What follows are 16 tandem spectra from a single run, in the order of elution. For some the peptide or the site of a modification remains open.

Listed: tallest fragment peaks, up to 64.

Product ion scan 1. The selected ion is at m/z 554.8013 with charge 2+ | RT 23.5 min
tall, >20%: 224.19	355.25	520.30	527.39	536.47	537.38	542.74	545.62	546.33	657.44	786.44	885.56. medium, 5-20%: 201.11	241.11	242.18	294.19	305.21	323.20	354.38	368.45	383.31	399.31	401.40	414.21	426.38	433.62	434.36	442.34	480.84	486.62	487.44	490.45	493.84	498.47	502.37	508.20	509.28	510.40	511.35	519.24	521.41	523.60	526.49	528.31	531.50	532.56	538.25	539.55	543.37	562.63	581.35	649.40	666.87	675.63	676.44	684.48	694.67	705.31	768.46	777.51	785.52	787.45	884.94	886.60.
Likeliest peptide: SK[+8.0142]VEEETLR[+10.0083] 99%
Molecular formula: C33[13C]12H79N7[15N]6O18 | Calculated mass: 1107.5891 Da | Mass error: -0.9 ppm | Share of listed intensity explained: 38%
Identified fragments:
y3 399.31
y4 528.31
y5 657.44
y6 786.44
y7 885.56
b2 224.19
b3 323.20
b5 581.35
y6-H2O 768.46
b3-H2O 305.21
y4-NH3 or y8++ 511.35
parent-H2O++ 545.62
y6 M+1 787.45
y7 M+1 886.60

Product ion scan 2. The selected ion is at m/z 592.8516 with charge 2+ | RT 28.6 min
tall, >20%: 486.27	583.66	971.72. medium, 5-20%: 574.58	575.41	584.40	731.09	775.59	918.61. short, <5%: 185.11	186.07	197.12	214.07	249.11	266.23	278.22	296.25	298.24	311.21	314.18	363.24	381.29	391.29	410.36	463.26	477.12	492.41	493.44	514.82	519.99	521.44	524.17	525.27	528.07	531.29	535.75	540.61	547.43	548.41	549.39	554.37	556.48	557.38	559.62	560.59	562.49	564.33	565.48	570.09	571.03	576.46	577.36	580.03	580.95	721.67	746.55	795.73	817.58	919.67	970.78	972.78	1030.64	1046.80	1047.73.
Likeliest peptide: NVPVNK[+8.0142]DAIAK[+8.0142] 99%
Molecular formula: C39[13C]12H89N11[15N]4O16 | Calculated mass: 1183.6896 Da | Mass error: -0.8 ppm | Share of listed intensity explained: 47% | Protein: Glutamate synthase, large subunit (gltB, A0A0H3KEH4) | Position in protein: 125-135
Identified fragments:
y9 971.72
y9++ 486.27
parent-H2O++ 583.66
y9 M+1 972.78

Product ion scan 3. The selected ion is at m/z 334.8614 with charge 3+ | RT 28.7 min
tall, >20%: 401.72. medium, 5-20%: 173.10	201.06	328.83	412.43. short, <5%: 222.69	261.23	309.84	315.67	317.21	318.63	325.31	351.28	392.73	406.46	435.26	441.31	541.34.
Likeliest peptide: unassigned

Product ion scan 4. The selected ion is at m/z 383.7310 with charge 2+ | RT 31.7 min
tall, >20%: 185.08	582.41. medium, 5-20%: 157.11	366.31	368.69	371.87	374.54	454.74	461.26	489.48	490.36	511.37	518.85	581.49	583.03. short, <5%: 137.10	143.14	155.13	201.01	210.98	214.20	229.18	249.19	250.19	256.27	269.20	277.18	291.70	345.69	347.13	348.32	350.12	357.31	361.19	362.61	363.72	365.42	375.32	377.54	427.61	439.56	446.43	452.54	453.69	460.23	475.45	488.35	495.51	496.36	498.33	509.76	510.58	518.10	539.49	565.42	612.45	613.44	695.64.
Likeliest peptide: ALAELNK[+8.0142] 95%
Molecular formula: C27[13C]6H59N7[15N]2O11 | Calculated mass: 765.4476 Da | Mass error: -0.2 ppm | Share of listed intensity explained: 56%
Identified fragments:
y1 155.13
y4 511.37
y5 582.41
y6++ 348.32
b2 185.08
b5 498.33
y1-H2O 137.10
a2 157.11
parent-H2O++ 374.54

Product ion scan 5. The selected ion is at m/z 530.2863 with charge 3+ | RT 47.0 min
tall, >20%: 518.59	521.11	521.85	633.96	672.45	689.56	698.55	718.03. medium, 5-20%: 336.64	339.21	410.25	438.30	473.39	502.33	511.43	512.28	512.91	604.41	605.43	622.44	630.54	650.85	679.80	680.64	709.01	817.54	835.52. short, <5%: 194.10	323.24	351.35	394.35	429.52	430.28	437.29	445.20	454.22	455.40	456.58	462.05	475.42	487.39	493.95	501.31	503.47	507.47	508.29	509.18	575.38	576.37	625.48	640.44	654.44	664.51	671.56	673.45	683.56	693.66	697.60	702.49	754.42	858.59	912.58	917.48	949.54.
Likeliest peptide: GK[+8.0142]EGFINYPHSPVK[+8.0142] 99%
Molecular formula: C61[13C]12H109N15[15N]4O20 | Calculated mass: 1587.8380 Da | Mass error: -0.6 ppm | Share of listed intensity explained: 35% | Protein: Acetate kinase (ackA, A6QHP5) | Position in protein: 364-377
Identified fragments:
y3 351.35
y4 438.30
y5 575.38
y6 672.45
y7 835.52
y8 949.54
y8++ 475.42
y11++ 633.96
y12++ 698.55
b2 194.10
b3 323.24
b6 640.44
b7 754.42
b8 917.48
b13++ 718.03
y6-H2O 654.44
y12-H2O++ 689.56
b6-H2O 622.44
y6 M+1 673.45

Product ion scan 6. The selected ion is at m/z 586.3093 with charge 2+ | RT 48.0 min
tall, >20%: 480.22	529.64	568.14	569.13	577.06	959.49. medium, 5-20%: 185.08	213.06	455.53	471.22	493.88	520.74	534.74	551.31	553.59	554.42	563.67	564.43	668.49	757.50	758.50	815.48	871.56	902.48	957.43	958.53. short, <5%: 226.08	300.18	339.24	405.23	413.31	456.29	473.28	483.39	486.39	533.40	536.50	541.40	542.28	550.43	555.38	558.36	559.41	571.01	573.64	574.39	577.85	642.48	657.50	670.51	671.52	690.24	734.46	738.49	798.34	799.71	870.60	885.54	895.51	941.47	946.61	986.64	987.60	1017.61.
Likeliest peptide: LVGSM[+15.9949]DDVIAK[+8.0142] 99%
Molecular formula: C43[13C]6H86N10[15N]2O18S | Calculated mass: 1170.6046 Da | Mass error: -0.4 ppm | Share of listed intensity explained: 45% | Protein: ATP synthase subunit beta (atpD, A6QIU7) | Position in protein: 452-462
Identified fragments:
y6 668.49
y8 902.48
y9 959.49
y9++ 480.22
y10++ 529.64
b7 734.46
b9 946.61
b10 1017.61
y8-NH3 885.54
y9-H2O 941.47
y9-H2O++ 471.22
a2 185.08
parent-H2O++ 577.06

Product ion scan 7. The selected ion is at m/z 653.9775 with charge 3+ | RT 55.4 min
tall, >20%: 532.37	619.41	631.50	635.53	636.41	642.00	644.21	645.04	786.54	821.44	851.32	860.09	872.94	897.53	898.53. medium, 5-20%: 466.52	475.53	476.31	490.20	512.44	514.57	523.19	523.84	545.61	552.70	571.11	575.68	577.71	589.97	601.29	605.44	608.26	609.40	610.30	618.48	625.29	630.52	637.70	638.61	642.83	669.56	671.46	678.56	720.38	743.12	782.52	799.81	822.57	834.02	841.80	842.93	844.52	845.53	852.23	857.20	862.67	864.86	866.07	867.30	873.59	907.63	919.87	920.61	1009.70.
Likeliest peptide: [+26.0157]-SKFTEYDNKTDESIEK 80%
Identified fragments:
y4 476.31
y5 605.44
y6 720.38
y7 821.44
y8++ 475.53
y9++ 532.37
y10++ 589.97
y11++ 671.46
y14++ 860.09
b5 619.41
b6 782.52
b7 897.53
b11++ 678.56
b12++ 743.12
b14++ 842.93
b15++ 907.63
y8-H2O++ 466.52
b5-H2O 601.29
b11-H2O++ 669.56
b13++ or y13++ 786.54
y7 M+1 822.57
b7 M+1 898.53

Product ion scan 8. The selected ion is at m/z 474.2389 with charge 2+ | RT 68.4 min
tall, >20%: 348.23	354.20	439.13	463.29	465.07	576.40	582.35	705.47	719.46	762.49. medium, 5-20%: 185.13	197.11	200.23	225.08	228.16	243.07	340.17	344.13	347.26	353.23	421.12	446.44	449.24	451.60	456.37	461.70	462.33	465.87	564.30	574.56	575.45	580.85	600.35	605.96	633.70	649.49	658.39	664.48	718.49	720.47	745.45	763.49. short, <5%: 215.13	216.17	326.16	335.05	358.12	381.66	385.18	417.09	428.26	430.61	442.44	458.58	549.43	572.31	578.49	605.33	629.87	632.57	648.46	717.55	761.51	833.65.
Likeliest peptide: ELELDYR[+10.0083] 99%
Molecular formula: C35[13C]6H64N6[15N]4O15 | Calculated mass: 946.4635 Da | Mass error: -0.3 ppm | Share of listed intensity explained: 55% | Protein: UDP-N-acetylenolpyruvoylglucosamine reductase (murB, A6QF47) | Position in protein: 170-176
Identified fragments:
y1 185.13
y2 348.23
y3 463.29
y4 576.40
y5 705.47
y5++ 353.23
b2 243.07
b5 600.35
b2-H2O 225.08
b3-H2O 354.20
b5-H2O 582.35
b6-H2O 745.45
a2 215.13
a5 572.31
parent-H2O++ 465.07

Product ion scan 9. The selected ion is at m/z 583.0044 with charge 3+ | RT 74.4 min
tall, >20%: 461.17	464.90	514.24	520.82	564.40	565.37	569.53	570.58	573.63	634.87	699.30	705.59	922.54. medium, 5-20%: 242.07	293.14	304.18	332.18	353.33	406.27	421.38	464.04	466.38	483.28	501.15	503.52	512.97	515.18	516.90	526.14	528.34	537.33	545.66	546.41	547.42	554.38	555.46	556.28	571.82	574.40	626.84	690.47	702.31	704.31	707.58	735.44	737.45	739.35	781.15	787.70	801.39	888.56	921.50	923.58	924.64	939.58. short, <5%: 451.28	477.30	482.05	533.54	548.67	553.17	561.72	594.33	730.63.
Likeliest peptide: EGYELQVSK[+8.0142]PQVIIK[+8.0142] 99%
Molecular formula: C67[13C]12H131N15[15N]4O24 | Calculated mass: 1745.9898 Da | Mass error: +0.9 ppm | Share of listed intensity explained: 28% | Protein: Large ribosomal subunit assembly factor BipA (bipA, A0A0H3KC48) | Position in protein: 379-393
Identified fragments:
y6 705.59
y6++ 353.33
y7++ 421.38
y8++ 464.90
y9++ 514.24
y12++ 699.30
y13++ 781.15
y12-H2O++ 690.47
b3-H2O 332.18
b4-H2O 461.17
b6-H2O 702.31
b9-H2O++ 512.97

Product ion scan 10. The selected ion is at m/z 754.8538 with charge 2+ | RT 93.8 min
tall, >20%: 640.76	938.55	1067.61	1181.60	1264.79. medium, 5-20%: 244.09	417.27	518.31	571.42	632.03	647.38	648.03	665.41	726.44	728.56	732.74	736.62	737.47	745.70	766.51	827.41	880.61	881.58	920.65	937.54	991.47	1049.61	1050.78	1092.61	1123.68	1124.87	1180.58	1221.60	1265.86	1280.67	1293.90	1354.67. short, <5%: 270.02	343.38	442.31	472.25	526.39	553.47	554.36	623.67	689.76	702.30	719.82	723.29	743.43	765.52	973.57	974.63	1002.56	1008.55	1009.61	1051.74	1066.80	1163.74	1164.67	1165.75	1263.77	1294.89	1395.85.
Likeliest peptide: LDVNEGDTFTFDK[+8.0142] 99%
Molecular formula: C60[13C]6H97N13[15N]2O25 | Calculated mass: 1507.6922 Da | Mass error: +0.6 ppm | Share of listed intensity explained: 63% | Protein: Large ribosomal subunit protein bL21 (rplU, A6QHI9) | Position in protein: 25-37
Identified fragments:
y3 417.27
y4 518.31
y5 665.41
y6 766.51
y7 881.58
y8 938.55
y9 1067.61
y10 1181.60
y11 1280.67
y11++ 640.76
y12 1395.85
b4 442.31
b5 571.42
b7 743.43
b9 991.47
b10 1092.61
b12 1354.67
y5-H2O 647.38
y8-H2O 920.65
y9-H2O 1049.61
y10-H2O 1163.74
y11-H2O++ 632.03
b5-H2O 553.47
b5-NH3 554.36
b7-NH3 726.44
b8-NH3 827.41
b9-H2O 973.57
b11-H2O 1221.60
parent-H2O++ 745.70

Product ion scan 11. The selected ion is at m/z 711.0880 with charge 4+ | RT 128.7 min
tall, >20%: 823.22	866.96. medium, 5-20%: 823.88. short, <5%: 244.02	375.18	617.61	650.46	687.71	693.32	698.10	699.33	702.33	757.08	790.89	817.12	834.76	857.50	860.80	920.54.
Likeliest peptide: DQMPTEEEQFEAYK[+8.0142]EVLEAMGGK[+8.0142]R[+10.0083] 60%
Identified fragments:
y21+++ 823.22
y22+++ 866.96
b2 244.02
b3 375.18
b6 702.33

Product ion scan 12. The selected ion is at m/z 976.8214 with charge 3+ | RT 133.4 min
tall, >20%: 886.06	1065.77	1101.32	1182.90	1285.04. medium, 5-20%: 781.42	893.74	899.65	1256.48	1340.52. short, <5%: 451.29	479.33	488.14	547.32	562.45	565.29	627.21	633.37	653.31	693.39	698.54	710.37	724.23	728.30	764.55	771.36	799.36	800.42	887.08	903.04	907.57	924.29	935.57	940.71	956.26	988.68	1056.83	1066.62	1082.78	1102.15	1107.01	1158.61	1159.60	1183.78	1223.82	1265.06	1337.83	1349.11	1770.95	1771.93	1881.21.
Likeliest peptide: TMQGFYAPYVPGWDTHGLPIEQALTK[+8.0142] 90%
Molecular formula: C130[13C]6H198N30[15N]2O38S | Calculated mass: 2927.4408 Da | Mass error: +0.6 ppm | Share of listed intensity explained: 85% | Protein: Isoleucine--tRNA ligase (ileS, A6QG93) | Position in protein: 82-107
Identified fragments:
y8 907.57
y16 1770.95
y16++ 886.06
y17++ 935.57
y19++ 1065.77
y20++ 1101.32
y21++ 1182.90
y22++ 1256.48
y23++ 1285.04
y24++ 1349.11
y24+++ 899.65
b6 728.30
b7 799.36
b10 1158.61
y19-H2O++ 1056.83
y24-H2O+++ 893.74
b7-H2O 781.42
b7 M+1 800.42
b10 M+1 1159.60

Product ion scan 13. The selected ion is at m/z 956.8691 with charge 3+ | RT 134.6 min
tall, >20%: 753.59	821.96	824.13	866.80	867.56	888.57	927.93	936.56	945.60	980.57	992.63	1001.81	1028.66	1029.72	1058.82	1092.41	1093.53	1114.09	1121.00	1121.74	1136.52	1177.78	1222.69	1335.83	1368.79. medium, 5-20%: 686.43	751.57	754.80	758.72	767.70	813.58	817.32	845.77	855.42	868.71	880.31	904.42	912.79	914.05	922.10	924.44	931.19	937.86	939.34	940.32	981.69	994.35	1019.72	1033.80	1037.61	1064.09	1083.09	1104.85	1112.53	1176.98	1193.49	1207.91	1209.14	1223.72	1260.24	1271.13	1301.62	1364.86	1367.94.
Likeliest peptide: VQSLAQK[+8.0142]LDLDISNIELINPATSELK[+8.0142] 90%
Molecular formula: C113[13C]12H214N28[15N]4O43 | Calculated mass: 2867.5827 Da | Mass error: +1.0 ppm | Share of listed intensity explained: 39% | Protein: Phosphate acetyltransferase (pta, P65862) | Position in protein: 53-78
Identified fragments:
y7 753.59
y8 867.56
y9 980.57
y11 1222.69
y12 1335.83
y20++ 1121.74
b14++ 767.70
b15++ 824.13
b16++ 888.57
b18++ 1001.81
b19++ 1058.82
b22++ 1193.49
y8 M+1 868.71
y9 M+1 981.69
y11 M+1 1223.72

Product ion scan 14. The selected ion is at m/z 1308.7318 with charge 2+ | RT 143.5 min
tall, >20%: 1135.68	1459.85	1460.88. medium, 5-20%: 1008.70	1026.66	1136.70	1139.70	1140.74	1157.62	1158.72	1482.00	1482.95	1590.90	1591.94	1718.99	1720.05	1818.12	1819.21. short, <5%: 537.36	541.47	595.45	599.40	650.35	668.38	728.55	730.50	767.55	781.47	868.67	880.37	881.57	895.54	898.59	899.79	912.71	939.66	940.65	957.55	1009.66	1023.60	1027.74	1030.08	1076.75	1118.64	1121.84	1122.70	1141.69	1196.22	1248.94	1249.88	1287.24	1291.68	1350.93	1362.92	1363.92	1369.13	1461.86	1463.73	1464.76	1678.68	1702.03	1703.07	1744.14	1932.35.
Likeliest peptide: GIDSLLSIVQMPGGIPVATTAIGAAGAK[+8.0142] 45%; or GLDSLLSIVQMPGGIPVATTAIGAAGAK[+8.0142] 45%
Leucine and isoleucine cannot be told apart here.
Identified fragments (best match):
y7 595.45
y9 767.55
y11 939.66
y13 1135.68
y17 1459.85
y18 1590.90
y19 1718.99
y20 1818.12
y24++ 1122.70
b6 599.40
b9 898.59
b10 1026.66
b11 1157.62
b15 1482.00
y19-NH3 1702.03
b7-H2O 668.38
b8-H2O 781.47
b9-NH3 881.57
b10-H2O 1008.70
b11-H2O 1139.70
b15-H2O 1463.73
y11 M+1 940.65
b10 M+1 1027.74
y13 M+1 1136.70
b11 M+1 1158.72
y17 M+1 1460.88
b15 M+1 1482.95
y18 M+1 1591.94
y19-NH3 M+1 1703.07
y19 M+1 1720.05
y20 M+1 1819.21

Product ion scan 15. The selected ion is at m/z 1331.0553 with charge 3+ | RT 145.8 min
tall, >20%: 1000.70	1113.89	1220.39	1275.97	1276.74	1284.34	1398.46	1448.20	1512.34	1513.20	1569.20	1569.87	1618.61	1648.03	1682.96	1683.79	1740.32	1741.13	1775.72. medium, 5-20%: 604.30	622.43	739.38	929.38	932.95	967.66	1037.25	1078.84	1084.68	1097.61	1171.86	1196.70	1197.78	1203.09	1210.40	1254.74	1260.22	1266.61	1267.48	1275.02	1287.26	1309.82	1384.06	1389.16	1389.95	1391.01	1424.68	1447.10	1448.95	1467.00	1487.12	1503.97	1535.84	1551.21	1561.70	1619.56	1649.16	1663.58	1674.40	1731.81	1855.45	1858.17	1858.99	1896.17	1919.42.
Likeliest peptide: GGVDLANEVLEVIDQPNSFK[+8.0142]PLYELELPLEQK[+8.0142]IEK[+8.0142] 99%
Molecular formula: C162[13C]18H288N36[15N]6O58 | Calculated mass: 3990.1304 Da | Mass error: +3.4 ppm | Share of listed intensity explained: 54% | Protein: Formate--tetrahydrofolate ligase (fhs, A6QHR5) | Position in protein: 415-449
Identified fragments:
y8 1000.70
y9 1113.89
y13 1648.03
y15 1858.17
y19++ 1171.86
y20++ 1220.39
y21++ 1284.34
y23++ 1398.46
y23+++ 932.95
y24++ 1448.20
y25++ 1512.34
y26++ 1569.20
y27++ 1618.61
y28++ 1682.96
y29++ 1740.32
y30++ 1775.72
y32+++ 1260.22
b11 1097.61
b12 1196.70
b13 1309.82
b14 1424.68
b34++ 1919.42
y12-H2O 1467.00
b8-NH3 739.38
b15-NH3 or b28-H2O++ 1535.84
b12 M+1 1197.78
y13 M+1 1649.16
y15 M+1 1858.99

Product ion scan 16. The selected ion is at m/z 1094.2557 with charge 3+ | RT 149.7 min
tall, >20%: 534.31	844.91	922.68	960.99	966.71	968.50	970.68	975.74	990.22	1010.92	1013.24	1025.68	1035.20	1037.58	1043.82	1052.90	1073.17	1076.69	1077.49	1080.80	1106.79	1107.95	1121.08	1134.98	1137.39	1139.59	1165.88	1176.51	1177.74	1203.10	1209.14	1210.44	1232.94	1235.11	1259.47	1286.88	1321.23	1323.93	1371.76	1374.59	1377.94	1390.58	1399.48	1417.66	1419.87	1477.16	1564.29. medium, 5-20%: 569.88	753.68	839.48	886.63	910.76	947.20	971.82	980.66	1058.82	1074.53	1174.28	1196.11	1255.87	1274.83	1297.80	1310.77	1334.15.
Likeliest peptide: NK[+8.0142]SPLLLGVGEGFNVIASDALAMLQVTSEYK[+8.0142] 70%
Identified fragments:
y4 534.31
y8 975.74
y9 1106.79
y10 1177.74
y22++ 1176.51
y25++ 1310.77
b19++ 960.99
b21++ 1052.90
b24++ 1210.44
b26++ 1323.93
b27++ 1374.59
b30++ 1564.29
b10-NH3 970.68
b21-H2O++ 1043.82
b10-NH3 M+1 971.82

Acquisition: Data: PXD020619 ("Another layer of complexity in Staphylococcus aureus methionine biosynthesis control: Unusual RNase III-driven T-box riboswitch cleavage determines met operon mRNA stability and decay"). The sample was taken from Staphylococcus aureus subsp. aureus str. Newman. Cleavage enzyme: trypsin. Fragmented using CID. Fragment m/z values are accurate only to about 0.5.